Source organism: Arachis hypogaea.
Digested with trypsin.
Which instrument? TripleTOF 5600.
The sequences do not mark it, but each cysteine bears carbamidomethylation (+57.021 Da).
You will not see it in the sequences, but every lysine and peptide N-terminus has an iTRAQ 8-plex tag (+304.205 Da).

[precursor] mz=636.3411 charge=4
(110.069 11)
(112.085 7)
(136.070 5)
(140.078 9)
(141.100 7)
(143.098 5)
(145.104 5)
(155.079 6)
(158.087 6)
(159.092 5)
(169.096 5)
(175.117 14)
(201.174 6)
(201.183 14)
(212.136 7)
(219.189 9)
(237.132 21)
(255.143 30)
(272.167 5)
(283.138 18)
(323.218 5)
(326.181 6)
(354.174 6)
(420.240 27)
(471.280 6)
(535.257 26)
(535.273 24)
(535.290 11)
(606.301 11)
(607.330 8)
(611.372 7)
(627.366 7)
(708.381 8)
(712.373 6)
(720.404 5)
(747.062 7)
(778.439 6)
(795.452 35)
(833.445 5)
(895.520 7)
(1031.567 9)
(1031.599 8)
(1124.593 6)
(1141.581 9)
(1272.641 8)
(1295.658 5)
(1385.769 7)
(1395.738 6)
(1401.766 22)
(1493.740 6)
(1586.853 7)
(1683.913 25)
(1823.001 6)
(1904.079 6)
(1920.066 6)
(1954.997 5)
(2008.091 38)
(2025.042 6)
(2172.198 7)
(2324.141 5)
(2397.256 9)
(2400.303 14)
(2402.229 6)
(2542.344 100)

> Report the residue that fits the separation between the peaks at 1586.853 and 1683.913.
Between the peaks lies a gap of 97.060, matching proline (P), for which the residue mass is 97.053.

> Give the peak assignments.
175.117 y1 +R
272.167 y2 +P
627.366 y7
795.452 y9 +PA
1401.766 y15
1586.853 y17 +GQ
1683.913 y18 +P
2008.091 y21 +APR
708.381 y22^3+ +D
420.240 b1 +D
535.273 b2 +D
606.301 b3 +A
1141.581 b8
1295.658 b10 +PG
712.373 b11^2+ +Q
255.143 y2-NH3
326.181 y3-NH3
1031.567 y11-NH3
1823.001 y19-NH3
1920.066 y20-NH3
1954.997 b17-H2O
2542.344 p
169.096 internal-AP
607.330 internal-PGQAPR

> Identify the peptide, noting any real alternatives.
{"DDAPRPGQPGQAPRPAGVGAAPR": "high"}

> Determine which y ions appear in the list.
y1, y2, y7, y9, y15, y17, y18, y21 and y22.

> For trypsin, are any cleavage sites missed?
None.

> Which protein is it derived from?
40S ribosomal protein S26 (Ahy_B10g104163, A0A444X4V4), residues 106 to 128.